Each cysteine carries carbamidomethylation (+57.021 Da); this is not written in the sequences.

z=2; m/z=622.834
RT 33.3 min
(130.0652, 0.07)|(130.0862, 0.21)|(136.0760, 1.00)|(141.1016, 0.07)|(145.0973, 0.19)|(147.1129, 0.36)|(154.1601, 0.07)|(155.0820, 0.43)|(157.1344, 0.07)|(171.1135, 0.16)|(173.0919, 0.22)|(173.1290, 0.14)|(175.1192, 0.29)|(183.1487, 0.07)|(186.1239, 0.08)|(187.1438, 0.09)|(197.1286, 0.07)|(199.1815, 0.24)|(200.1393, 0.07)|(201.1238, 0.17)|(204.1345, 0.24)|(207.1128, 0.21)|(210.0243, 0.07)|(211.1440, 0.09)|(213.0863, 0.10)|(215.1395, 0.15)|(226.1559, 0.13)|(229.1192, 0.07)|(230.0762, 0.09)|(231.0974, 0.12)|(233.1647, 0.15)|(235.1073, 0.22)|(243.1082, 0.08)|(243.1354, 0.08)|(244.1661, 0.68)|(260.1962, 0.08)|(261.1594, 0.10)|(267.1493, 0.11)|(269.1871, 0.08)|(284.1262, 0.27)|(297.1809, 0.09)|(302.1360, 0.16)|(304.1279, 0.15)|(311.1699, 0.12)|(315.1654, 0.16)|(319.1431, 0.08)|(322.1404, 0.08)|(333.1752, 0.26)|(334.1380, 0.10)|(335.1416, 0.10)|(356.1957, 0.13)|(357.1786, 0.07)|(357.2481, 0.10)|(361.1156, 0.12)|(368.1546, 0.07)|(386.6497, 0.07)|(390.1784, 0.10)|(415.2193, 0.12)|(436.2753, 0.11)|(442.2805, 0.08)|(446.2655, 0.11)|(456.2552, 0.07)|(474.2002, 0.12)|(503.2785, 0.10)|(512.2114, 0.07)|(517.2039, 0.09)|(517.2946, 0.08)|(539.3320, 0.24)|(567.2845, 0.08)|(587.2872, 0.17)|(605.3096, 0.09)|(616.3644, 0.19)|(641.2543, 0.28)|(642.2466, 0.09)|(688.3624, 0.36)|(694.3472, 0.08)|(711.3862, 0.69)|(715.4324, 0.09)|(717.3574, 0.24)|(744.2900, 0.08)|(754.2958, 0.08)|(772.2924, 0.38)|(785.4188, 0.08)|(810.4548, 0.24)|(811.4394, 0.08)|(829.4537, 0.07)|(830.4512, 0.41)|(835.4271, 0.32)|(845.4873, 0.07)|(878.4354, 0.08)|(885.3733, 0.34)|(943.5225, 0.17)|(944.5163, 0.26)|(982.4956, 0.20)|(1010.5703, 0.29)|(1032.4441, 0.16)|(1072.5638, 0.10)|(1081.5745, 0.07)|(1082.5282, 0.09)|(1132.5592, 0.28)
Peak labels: y2 (244.1661), b2-H2O (155.0820), y7 (830.4512), y1 (147.1129), b3-H2O (284.1262), y6 (717.3574), b2 (173.0919), y1-NH3 (130.0862), a2 (145.0973), y8 (943.5225), b3 (302.1360), y2-H2O (226.1559), LNDM internal (474.2002), NDM internal (361.1156), b4 (415.2193), y3 (357.2481), y9 (1072.5638)
Sequence: ATELLNDMLPK - 0.99
Calculated monoisotopic mass: 1243.6482 Da
Intensity explained: 24%
Bond coverage: 7 of 10
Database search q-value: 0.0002
Measured neutral mass: 1243.653 Da
Order not fixed by the main ion series: A1-T2, N6-M8
Probable co-eluting peptide: TEHGSEMLFFGNAIEGK/3 at m/z 622.96, with y2 (204.1345), b2 (231.0974), y3 (333.1752), b3 (368.1546), b5 (512.2114), y5 (517.2946), b6 (641.2543), y7 (688.3624), b7 (772.2924), y8 (835.4271), b8 (885.3733), y9 (982.4956), b9 (1032.4441)

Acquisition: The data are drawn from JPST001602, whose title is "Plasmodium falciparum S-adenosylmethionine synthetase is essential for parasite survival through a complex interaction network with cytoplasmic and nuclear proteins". Sample details: organism: Plasmodium falciparum; strain: NF54; extract: streptavidin pull-down of biotinylated proteins; method: nanoLC-MS/MS Orbitrap Exploris 480 DDA positive mode. The digesting enzyme was trypsin. Fragmentation method: HCD.